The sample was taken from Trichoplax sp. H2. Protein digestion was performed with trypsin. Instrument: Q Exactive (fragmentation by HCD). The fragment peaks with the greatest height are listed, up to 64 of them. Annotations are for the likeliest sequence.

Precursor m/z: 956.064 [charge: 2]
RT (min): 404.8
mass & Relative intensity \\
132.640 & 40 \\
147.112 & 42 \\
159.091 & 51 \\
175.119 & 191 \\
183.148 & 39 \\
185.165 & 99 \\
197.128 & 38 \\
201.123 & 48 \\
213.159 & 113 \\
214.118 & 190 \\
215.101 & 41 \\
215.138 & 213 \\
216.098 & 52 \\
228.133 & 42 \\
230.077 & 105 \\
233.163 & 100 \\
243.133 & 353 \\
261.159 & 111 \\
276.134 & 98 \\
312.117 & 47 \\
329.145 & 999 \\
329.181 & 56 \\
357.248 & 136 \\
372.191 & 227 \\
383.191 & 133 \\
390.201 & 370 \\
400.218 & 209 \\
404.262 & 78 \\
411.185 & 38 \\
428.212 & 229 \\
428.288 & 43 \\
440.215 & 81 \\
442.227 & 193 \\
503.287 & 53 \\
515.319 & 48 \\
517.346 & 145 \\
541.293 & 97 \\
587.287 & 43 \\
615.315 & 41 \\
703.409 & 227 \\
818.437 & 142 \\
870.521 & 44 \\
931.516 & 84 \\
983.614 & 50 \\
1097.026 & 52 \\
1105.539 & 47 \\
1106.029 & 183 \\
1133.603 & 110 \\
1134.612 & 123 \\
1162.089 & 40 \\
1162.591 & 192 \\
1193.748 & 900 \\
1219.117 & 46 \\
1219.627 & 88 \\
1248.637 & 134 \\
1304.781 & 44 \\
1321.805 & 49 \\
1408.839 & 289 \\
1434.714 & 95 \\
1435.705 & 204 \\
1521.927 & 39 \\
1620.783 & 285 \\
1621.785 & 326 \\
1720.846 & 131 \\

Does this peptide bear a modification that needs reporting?
No modifications to list.

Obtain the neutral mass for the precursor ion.
1910.113 Da = 2 × (m/z − 1.00728).

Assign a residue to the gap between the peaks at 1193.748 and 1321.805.
The match is glutamine (Q): gap 128.057, residue mass 128.059.

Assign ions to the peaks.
{"y1+": 147.112, "a2+": 215.138, "b2+": 243.133, "int LSQ": 329.181, "y3+": 357.248, "b3-H2O+": 372.191, "b3+": 390.201, "y4+": 428.288, "b4+": 503.287, "y5+": 515.319, "y8+": 870.521, "y9+": 983.614, "y11+": 1193.748, "y12-NH3+": 1304.781, "y12+": 1321.805, "y13+": 1408.839, "y14+": 1521.927}

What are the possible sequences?
EIFLSQPILLELSAPLK
Reliability: high, 99%
Likely co-fragmented peptide: VNDVILGGTFQVGEWDTTLDADITKR (3+, m/z 955.15): y1+ 175.119, b2+ 214.118, b3+ 329.145, y3+ 404.262, b4+ 428.212, y4+ 517.346, b5+ 541.293, y6+ 703.409, y7+ 818.437, y8+ 931.516, y11+ 1248.637, y12+ 1434.714, y14+ 1620.783